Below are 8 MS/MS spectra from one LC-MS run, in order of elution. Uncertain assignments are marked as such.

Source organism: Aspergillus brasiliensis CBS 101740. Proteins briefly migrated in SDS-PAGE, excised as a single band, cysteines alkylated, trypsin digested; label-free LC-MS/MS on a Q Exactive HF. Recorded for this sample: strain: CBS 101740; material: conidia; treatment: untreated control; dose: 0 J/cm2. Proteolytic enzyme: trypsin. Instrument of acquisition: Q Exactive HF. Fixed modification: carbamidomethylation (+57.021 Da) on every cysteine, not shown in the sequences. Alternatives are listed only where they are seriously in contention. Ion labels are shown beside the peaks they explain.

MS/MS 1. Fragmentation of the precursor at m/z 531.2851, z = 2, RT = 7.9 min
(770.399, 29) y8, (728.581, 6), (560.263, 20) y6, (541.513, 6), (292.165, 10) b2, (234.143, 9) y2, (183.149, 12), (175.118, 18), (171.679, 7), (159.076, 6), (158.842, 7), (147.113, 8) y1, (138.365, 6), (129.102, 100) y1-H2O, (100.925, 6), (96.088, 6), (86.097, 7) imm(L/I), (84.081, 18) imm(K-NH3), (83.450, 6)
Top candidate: YKPIGGPDSK, 90%
Precursor error: +0.3 ppm
Bonds covered: 4 of 9
Species: Aspergillus brasiliensis

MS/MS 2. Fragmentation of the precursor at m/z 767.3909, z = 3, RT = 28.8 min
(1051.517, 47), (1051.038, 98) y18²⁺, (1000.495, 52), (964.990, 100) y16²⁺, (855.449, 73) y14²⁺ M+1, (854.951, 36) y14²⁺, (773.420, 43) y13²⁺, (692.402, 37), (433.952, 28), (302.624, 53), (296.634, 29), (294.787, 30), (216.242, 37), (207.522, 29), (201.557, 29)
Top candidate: AQTAGYYYGNPALRPNKPYR, 90%
Precursor error: +0.5 ppm
Bonds covered: 4 of 19
Species: Aspergillus brasiliensis

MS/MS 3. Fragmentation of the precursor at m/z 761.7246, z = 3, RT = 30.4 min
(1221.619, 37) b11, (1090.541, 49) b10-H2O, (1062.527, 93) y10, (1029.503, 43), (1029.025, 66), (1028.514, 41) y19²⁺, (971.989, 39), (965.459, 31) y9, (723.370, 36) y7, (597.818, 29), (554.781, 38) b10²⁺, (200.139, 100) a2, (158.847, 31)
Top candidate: NINSTHRVEGIPNQYGLSGAR, 60%

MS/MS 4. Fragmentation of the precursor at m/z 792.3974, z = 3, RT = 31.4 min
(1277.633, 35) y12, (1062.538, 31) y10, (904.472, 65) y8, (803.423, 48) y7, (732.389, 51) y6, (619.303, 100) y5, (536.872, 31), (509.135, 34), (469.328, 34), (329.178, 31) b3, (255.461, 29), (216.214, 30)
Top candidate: ITNVNQTNGGVTNGTTAITQNEK, 90%
Precursor error: -0.9 ppm
Bonds covered: 7 of 22
Species: Aspergillus brasiliensis

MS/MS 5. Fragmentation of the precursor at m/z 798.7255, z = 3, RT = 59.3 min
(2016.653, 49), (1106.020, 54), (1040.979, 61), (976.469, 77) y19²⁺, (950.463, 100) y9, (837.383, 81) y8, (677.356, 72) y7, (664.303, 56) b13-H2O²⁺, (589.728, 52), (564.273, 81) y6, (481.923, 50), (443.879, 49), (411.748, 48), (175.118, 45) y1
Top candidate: ALEESGDDRLSATVICLSTGSGR, 90%
Precursor error: +2.3 ppm
Bonds covered: 6 of 22
Species: Aspergillus brasiliensis

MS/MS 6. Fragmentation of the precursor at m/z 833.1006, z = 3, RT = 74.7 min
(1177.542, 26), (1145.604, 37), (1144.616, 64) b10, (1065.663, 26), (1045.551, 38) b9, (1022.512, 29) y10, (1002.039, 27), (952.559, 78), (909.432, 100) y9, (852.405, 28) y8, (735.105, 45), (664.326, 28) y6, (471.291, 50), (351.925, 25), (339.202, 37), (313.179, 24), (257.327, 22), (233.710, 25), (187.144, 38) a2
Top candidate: TIYVKPDDIVMVTLGSTTSATER, 90%
Precursor error: +0.7 ppm
Bonds covered: 6 of 22
Species: Aspergillus brasiliensis

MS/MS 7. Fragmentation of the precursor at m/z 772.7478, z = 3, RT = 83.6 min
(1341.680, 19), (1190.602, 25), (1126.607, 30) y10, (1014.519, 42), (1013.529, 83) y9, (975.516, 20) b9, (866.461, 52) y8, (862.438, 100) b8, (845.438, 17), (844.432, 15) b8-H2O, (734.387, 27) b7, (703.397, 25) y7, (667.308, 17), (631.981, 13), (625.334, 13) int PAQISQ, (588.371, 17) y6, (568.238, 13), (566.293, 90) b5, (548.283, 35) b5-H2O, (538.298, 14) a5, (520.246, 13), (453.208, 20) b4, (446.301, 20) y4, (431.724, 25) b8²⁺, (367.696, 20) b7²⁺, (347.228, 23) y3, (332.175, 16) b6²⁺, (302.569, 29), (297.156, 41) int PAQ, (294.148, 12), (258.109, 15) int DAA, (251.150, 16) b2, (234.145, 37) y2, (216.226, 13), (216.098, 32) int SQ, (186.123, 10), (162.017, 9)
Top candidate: IHDSLPAQISQIFYDAAVISK, 99%
Precursor error: +2.3 ppm
Bonds covered: 15 of 20
Species: Aspergillus brasiliensis

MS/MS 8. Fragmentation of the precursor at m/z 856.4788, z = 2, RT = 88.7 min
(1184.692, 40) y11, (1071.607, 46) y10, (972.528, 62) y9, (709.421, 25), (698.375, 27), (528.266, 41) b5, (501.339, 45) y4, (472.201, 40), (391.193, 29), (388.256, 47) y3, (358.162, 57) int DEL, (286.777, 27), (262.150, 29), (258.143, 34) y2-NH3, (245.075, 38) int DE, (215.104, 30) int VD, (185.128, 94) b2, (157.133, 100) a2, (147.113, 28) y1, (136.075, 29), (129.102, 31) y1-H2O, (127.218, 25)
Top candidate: AIVDELVDDAAVLLQK, 90%
Precursor error: +1.6 ppm
Bonds covered: 7 of 15
Species: Aspergillus brasiliensis